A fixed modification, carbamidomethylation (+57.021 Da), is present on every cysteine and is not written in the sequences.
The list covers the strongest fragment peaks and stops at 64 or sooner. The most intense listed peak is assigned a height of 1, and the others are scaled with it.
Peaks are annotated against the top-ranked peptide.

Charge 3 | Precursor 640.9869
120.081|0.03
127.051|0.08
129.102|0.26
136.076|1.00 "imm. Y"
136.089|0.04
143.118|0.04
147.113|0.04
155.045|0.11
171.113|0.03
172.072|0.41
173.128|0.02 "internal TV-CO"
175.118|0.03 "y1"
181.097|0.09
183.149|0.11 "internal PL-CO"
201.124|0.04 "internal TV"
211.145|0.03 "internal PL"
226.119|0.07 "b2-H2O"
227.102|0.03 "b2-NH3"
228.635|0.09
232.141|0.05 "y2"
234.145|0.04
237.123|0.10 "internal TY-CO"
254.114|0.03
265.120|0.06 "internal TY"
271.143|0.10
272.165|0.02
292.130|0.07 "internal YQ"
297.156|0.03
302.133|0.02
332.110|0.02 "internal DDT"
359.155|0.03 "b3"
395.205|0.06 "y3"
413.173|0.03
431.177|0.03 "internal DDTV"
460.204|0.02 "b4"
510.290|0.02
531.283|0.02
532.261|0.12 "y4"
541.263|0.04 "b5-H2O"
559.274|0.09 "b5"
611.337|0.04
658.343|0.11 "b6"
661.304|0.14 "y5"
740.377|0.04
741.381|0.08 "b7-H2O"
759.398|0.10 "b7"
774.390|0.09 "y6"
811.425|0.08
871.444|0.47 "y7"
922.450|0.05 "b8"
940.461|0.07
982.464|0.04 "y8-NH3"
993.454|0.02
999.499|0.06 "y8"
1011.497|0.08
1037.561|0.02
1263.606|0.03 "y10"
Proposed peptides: {"KDDTVVTYQPLEHYGR": "near certain, 99%"}
Mods: none
Chemical formula: C85H129N23O28
Theoretical neutral mass: 1919.9377 Da
Mass error: +0.6 ppm
Share of listed intensity explained: 63%
Protein: CUB and zona pellucida like domains 1 (CUZD1, A0A8V0X6T3)
Position in protein: 458-473
Organism: Gallus gallus
Neutral mass: 1919.939 Da
Order not shown by the fragments: K1-D3

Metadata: organism=Gallus gallus. Conditions of this sample: material: enrichment culture cell pellet from caecal digesta; treatment: 13C-labelled myo-inositol, 1 mM; dose: 1 mM; time: 8 hour incubation; medium: anaerobic minimal medium, 39 °C. Proteolysis was carried out with trypsin. The instrument was Q Exactive HF, and the fragmentation method was HCD.